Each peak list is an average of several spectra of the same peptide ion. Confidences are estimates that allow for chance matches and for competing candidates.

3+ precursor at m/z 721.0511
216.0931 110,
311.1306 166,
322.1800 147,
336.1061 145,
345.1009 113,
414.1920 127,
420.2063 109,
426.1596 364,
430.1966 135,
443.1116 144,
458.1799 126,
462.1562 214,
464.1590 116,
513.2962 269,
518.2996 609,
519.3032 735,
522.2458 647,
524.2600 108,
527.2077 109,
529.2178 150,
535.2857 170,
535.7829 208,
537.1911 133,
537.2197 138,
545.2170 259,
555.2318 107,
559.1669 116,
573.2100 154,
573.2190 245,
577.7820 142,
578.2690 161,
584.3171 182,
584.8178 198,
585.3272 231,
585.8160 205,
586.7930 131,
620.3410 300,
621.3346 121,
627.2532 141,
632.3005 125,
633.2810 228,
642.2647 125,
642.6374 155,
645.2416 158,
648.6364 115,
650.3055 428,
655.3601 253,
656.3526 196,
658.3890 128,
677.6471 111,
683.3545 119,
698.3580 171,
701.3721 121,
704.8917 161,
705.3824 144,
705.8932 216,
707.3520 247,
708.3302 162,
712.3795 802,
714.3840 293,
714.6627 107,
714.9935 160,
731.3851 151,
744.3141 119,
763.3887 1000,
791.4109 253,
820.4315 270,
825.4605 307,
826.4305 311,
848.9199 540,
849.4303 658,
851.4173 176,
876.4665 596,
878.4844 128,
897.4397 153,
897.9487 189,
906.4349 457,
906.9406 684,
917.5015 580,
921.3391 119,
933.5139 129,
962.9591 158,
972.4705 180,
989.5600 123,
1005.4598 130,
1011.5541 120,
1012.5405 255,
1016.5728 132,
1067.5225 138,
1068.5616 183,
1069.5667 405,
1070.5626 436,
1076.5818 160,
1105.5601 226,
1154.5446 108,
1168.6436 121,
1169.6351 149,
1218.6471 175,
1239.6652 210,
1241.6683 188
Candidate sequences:
1. SIAQISTPDATSLLIQPYDK (90%)
Modifications: none; Monoisotopic mass: 2160.1314 Da; Matched intensity: 17%; Order not shown by the fragments: S1-I5, S6-T7, P8-T11, P17-K20
Matched peaks: 513.30 = b_5 | 522.25 = y_4 | 632.30 = y_5-H2O | 633.28 = y_5-NH3 | 650.31 = y_5 | 701.37 = b_7 | 763.39 = y_6 | 876.47 = y_7 | 989.56 = y_8 | 1067.52 = b_11-H2O | 1076.58 = y_9 | 1154.54 = b_12-H2O

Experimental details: Species of origin: Zea mays. Which fragmentation method? CID.